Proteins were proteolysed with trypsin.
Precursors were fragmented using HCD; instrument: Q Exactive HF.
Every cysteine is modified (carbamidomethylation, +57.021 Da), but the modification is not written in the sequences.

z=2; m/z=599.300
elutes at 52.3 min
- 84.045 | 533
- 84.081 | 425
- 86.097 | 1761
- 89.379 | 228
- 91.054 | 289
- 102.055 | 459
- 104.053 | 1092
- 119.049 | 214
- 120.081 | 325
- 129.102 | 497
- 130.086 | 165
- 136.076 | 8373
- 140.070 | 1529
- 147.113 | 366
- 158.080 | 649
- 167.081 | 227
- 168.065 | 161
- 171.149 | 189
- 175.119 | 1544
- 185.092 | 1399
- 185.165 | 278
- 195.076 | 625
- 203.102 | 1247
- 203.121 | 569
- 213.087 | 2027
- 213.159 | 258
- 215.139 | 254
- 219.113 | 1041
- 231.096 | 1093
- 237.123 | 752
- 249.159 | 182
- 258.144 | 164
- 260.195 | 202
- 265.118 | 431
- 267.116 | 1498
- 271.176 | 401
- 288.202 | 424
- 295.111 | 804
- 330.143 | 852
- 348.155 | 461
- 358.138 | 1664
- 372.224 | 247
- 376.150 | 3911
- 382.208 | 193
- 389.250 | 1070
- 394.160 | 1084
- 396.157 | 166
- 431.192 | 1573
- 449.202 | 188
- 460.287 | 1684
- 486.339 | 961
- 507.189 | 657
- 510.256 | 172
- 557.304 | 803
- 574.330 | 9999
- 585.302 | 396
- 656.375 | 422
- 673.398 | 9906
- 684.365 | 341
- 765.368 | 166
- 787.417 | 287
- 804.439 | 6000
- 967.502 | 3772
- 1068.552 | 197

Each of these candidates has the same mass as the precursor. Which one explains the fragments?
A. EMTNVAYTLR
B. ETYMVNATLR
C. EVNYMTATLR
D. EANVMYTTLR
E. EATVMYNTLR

Answer: B
How many b and y ions does each candidate match? 4 for A, 11 for B, 5 for C, 4 for D and 4 for E.

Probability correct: 99%
Identified fragments:
ion	m/z
y5	574.33
y6	673.40
Imm-Y	136.08
y7	804.44
b3-H2O	376.15
y8	967.50
b2-H2O	213.09
Imm-L/I	86.10
y4	460.29
y1	175.12
int. YM-CO	267.12
a2	203.10
b2	231.10
Imm-M	104.05
b3	394.16
y3	389.25
int. YM	295.11
y5-NH3	557.30
int. TY-CO	237.12
b4-H2O	507.19
Imm-E-H2O	84.05
a1	102.06
int. TY	265.12
y2	288.20
y6-NH3	656.38
y2-NH3	271.18
y7-NH3	787.42
int. TL	215.14
y3-NH3	372.22
y9	1068.55
int. TYM	396.16